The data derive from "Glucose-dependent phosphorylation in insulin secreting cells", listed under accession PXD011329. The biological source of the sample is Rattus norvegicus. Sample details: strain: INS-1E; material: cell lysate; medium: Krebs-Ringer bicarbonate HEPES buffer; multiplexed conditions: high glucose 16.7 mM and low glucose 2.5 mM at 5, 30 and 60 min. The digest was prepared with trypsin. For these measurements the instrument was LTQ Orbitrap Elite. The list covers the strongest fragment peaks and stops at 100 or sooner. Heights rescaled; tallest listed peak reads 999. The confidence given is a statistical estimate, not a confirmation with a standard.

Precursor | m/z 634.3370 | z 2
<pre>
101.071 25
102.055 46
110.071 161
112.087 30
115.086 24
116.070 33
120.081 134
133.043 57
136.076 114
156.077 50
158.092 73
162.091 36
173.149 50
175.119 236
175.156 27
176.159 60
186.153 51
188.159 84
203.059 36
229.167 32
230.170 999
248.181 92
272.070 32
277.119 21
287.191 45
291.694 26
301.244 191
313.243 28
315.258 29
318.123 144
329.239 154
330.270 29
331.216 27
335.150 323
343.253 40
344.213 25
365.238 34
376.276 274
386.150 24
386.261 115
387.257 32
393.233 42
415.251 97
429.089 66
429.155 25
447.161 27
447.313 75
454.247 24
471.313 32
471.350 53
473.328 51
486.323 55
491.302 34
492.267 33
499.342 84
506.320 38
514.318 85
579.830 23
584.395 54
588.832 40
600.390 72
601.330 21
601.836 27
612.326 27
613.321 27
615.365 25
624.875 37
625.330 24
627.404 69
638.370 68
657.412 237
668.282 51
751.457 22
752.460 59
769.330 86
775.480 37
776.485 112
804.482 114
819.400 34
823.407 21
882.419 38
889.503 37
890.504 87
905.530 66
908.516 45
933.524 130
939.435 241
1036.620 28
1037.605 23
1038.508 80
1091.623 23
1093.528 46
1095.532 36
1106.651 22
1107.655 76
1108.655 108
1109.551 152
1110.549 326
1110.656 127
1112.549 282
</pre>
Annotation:
102.055  E immonium
112.087  R-NH3 immonium
120.081  F immonium
133.043  C(cam) immonium
158.092  y1-NH3
175.119  y1
230.170  tag ion
301.244  a1
318.123  y2-NH3
329.239  b1
335.150  y2
386.261  b2
447.161  y3-NH3
471.350  a3
499.342  b3
600.390  b4
625.330  precursor-H2O²⁺
657.412  b5
668.282  y5
769.330  y6
776.485  a6
804.482  b6
882.419  y7
905.530  a7
933.524  b7
939.435  y8
Peptide candidates: {"(tmt)-VGLTGFEC(cam)R": 0.99}
Mods: a TMT 6/10/11-plex tag on the N-terminus and carbamidomethylation on C8
Backbone bonds with an ion: 8 of 8
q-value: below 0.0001
Observed mass: 1266.659 Da